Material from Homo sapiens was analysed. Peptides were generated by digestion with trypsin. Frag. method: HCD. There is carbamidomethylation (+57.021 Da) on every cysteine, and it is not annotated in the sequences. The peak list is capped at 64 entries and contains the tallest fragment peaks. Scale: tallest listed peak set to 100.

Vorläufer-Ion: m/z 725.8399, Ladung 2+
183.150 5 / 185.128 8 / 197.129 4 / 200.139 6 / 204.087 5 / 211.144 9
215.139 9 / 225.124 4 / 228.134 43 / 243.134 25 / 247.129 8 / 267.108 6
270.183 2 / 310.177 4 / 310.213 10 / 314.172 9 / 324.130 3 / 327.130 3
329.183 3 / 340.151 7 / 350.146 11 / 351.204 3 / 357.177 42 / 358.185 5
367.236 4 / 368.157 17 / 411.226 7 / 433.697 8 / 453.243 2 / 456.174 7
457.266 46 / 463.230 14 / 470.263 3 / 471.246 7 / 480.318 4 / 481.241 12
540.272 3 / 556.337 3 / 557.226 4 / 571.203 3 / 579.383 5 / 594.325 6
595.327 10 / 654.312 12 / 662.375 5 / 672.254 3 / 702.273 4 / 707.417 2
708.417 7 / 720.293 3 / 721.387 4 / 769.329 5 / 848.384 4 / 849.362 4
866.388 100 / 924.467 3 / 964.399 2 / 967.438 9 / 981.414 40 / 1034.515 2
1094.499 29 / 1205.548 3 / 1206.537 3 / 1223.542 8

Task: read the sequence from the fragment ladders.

The precursor sits at m/z 725.8399 with charge 2+, so the neutral mass is 1449.665 Da.

The y series goes from the C-terminus, and its starting value is water plus a proton (19.018):
y2 310.177: +291.159 = possibly K + Y (order not shown)
y3 411.226: +101.049 = T
y4 540.272: +129.046 = E
y5 654.312: +114.040 = N
y6 769.329: +115.017 = D
y7 866.388: +97.059 = P
y8 981.414: +115.026 = D
y9 1094.499: +113.085 = L/I
y10 1223.542: +129.043 = E
Interval from the last y ion to the full peptide (MH+): 227.13 = possibly A + R, or L/I + N, or Q + V (order not shown)

In the b series, reading runs from the N-terminus and begins at a proton (1.007):
b2 228.134: +227.127 = possibly A + R, or L/I + N, or Q + V (order not shown)
b3 357.177: +129.043 = E
b4 470.263: +113.086 = L/I

So far the sequence reads [227.127 Da]ELDPDNET[291.159 Da], with masses in place of the unread parts. Each L may be isoleucine.

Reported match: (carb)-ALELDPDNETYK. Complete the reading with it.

- (carb)-AL: calculated 227.127, observed 227.127
- YK: calculated 291.158, observed 291.159
Peptide mass: 1449.662 Da (calculated).

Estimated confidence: near certain, 99%
Peak labels: 200.139 a2 | 215.139 internal-LE-28 | 225.124 internal-LE-18 | 228.134 b2 | 243.134 internal-LE | 310.177 y2 | 327.130 internal-PDN | 329.183 a3 | 357.177 b3 | 411.226 y3 | 433.697 y7^2 | 456.174 internal-PDNE | 470.263 b4 | 471.246 internal-LELD | 540.272 y4 | 654.312 y5 | 769.329 y6 | 848.384 y7-18 | 849.362 y7-17 | 866.388 y7 | 964.399 y8-17 | 981.414 y8 | 1094.499 y9 | 1205.548 y10-18 | 1223.542 y10